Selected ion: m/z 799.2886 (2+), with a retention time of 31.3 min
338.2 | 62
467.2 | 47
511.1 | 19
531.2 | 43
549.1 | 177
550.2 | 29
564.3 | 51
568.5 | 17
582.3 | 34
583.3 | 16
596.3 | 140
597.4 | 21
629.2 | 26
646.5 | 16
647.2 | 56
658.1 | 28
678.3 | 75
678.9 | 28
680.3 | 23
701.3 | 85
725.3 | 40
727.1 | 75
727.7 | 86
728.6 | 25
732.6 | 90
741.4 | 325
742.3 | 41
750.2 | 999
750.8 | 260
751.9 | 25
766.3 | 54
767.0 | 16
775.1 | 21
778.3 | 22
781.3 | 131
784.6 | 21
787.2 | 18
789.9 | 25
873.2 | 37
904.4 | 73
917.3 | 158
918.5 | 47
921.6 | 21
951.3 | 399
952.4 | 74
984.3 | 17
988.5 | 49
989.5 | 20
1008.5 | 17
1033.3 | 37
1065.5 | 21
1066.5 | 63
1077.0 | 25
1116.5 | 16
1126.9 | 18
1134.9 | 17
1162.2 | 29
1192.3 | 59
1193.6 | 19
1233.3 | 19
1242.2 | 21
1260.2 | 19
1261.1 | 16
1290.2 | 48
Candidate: GSYGS(ph)DPEEEEYR
Confidence: 0.99
Modifications: phosphorylation on S5 | Calculated monoisotopic mass: 1596.5617 Da | Precursor error: +0.6 ppm | Intensity explained: 53% | Bonds covered: 7 of 12 | Taxon: Mus musculus | Neutral mass: 1596.563 Da
Explained peaks: 338.2 y(2) | 467.2 y(3) | 596.3 y(4) | 725.3 y(5) | 951.3 y(7) | 1066.5 y(8) | 727.7 y(11)^2 | 647.2 b(6) | 873.2 b(8) | 678.3 y(11)-H3PO4^2 | 549.1 b(6)-H3PO4 | 629.2 b(6)-H2O | 904.4 b(9)-H3PO4 | 1033.3 b(10)-H3PO4 | 750.2 prec-H3PO4^2 | 550.2 b(6)-H3PO4 M+1 | 597.4 y(4) M+1 | 952.4 y(7) M+1

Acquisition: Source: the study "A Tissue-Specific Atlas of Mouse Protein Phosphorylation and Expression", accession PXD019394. The sample originates from Mus musculus. Sample conditions: run type: fraction series; material: testis; extract: phosphopeptides, SCX-IMAC enrichment; fraction: 4. Digestion protease: trypsin. Acquisition details: instrument LTQ Orbitrap, fragmentation CID. MS2 resolution: low (0.5 m/z tolerance).